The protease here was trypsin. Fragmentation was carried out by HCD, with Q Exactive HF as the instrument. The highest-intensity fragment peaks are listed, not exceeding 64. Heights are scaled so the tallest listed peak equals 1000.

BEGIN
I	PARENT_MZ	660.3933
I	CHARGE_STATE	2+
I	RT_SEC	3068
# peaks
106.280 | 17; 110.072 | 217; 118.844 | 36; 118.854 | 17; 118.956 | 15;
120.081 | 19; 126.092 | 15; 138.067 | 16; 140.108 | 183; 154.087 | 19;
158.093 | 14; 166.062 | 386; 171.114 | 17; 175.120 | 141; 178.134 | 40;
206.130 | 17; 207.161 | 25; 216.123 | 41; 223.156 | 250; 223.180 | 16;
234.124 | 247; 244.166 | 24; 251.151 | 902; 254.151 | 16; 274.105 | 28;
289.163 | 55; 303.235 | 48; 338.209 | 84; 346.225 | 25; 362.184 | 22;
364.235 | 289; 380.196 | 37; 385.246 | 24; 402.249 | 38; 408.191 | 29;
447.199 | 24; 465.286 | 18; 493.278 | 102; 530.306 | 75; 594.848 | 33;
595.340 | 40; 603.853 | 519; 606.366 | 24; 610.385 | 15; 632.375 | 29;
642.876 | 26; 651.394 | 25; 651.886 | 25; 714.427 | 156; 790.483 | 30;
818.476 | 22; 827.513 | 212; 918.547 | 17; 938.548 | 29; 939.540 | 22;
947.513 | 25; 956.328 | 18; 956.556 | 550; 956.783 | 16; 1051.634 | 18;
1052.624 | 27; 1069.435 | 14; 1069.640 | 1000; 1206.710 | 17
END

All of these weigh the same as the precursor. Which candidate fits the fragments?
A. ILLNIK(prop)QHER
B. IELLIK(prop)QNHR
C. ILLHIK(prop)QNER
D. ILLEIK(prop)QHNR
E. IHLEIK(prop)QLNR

Answer: E

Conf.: 90%
Fragment assignments: 1069.640: y8; 251.151: b2; 956.556: y7; 603.853: y9^2; 364.235: b3; 223.156: a2; 110.072: Imm-H; 827.513: y6; 714.427: y5; 175.120: y1; 493.278: b4; 530.306: y4; 289.163: y2; 595.340: y9-17^2; 402.249: y3; 380.196: int HLE; 594.848: y9-18^2; 790.483: b6; 938.548: y7-18; 651.886: precursor-17^2; 651.394: precursor-18^2; 346.225: b3-18; 606.366: b5; 362.184: int HLE-18; 465.286: a4; 1051.634: y8-18; 918.547: b7; 158.093: y1-17